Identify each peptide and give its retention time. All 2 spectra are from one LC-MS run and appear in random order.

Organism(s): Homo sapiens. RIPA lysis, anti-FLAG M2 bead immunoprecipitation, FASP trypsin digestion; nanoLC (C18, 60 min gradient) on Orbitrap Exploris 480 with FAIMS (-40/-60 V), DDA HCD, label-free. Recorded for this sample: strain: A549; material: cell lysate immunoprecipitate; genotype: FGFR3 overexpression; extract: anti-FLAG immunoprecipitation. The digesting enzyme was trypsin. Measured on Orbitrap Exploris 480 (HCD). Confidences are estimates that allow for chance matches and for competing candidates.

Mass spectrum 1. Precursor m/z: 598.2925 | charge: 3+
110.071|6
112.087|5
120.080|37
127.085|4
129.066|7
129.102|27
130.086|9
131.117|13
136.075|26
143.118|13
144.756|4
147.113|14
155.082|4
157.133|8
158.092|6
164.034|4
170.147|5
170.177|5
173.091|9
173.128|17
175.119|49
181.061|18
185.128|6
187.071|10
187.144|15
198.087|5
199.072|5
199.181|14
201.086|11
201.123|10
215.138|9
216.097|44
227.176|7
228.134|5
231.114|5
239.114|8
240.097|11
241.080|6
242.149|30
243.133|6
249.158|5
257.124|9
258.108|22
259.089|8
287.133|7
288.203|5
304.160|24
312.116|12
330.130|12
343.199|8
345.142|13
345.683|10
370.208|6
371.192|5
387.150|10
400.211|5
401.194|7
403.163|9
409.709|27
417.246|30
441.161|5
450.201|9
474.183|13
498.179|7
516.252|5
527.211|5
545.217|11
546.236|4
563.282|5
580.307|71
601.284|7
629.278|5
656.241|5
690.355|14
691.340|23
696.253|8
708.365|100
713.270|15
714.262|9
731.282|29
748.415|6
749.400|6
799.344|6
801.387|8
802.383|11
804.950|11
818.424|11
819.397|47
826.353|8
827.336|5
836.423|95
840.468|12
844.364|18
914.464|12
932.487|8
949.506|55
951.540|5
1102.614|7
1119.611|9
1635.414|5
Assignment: SQEEAEGILQQYIER - very high
Peaks accounted for: 708.37 y5, 836.42 y6, 580.31 y4, 949.51 y7, 175.12 y1, 819.40 y6-NH3, 216.10 b2, 417.25 y3, 242.15 internal LQ, 731.28 b7, 409.71 y6-H2O 2+, 136.08 Y immonium, 304.16 y2, 691.34 y5-NH3, 258.11 internal QE, 844.36 b8, 713.27 b7-H2O, 690.36 y5-H2O, 199.18 internal IL-CO, 345.14 b3, 474.18 b4, 330.13 internal EEA, 312.12 internal EEA-H2O, 240.10 internal QE-H2O, 545.22 b5, 201.09 internal EA, 345.68 y5-H2O 2+, 387.15 internal QEE, 187.07 internal EG, 1119.61 y9, 257.12 internal QQ, 215.14 internal IE-CO, 173.09 internal EA-CO, 932.49 y7-NH3, 826.35 b8-H2O, 287.13 y2-NH3, 227.18 internal IL, 158.09 y1-NH3, 370.21 internal LQQ, 243.13 internal IE, 199.07 b2-NH3, 527.21 b5-H2O, 198.09 b2-H2O, 827.34 b8-NH3, 112.09 R-NH3 immonium, 563.28 y4-NH3, 371.19 internal AEGI
Retention time: 44.3 min

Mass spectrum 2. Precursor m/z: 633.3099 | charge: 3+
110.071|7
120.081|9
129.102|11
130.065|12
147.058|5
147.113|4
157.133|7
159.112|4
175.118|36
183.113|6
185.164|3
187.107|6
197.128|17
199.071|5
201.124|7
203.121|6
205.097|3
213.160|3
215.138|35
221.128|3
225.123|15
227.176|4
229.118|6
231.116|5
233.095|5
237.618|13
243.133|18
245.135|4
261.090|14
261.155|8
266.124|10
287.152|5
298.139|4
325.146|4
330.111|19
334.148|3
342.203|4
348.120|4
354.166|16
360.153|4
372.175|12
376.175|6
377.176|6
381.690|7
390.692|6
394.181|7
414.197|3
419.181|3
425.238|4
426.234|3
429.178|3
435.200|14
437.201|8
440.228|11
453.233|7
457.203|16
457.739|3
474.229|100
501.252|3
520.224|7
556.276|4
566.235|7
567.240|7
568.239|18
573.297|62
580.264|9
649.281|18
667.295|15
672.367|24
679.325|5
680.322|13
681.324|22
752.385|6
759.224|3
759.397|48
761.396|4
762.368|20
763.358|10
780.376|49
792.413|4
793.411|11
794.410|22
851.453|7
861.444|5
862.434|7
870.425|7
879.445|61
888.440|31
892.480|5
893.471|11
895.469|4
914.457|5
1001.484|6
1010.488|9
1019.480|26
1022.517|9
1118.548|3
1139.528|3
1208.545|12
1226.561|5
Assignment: HQQWSLVMESVVPSDR - very high
Peaks accounted for: 474.23 y4, 573.30 y5, 879.45 b7, 780.38 b6, 759.40 y7, 175.12 y1, 888.44 y8, 1019.48 y9, 672.37 y6, 762.37 b6-H2O, 330.11 internal MES-H2O, 649.28 b5-H2O, 197.13 internal VP, 457.20 y4-NH3, 667.30 b5, 261.09 internal ME, 237.62 y4 2+, 1208.55 b10-H2O, 440.23 b7 2+, 266.12 b2, 1010.49 b8, 580.26 b4, 110.07 H immonium, 201.12 internal SL, 394.18 b3, 381.69 b6-H2O 2+, 870.43 y8-H2O, 851.45 a7, 752.39 a6, 390.69 b6 2+, 203.12 internal VM-CO, 377.18 y3, 183.11 internal SL-H2O, 376.18 b3-H2O, 187.11 internal SV, 231.12 internal VM, 233.10 internal ME-CO, 287.15 y5 2+, 1226.56 b10, 159.11 internal SV-CO, 360.15 y3-NH3, 348.12 internal MES, 325.15 b5-H2O 2+, 556.28 y5-NH3, 334.15 b5 2+, 1118.55 y10, 185.16 internal LV-CO, 213.16 internal LV, 1139.53 b9
Retention time: 41.8 min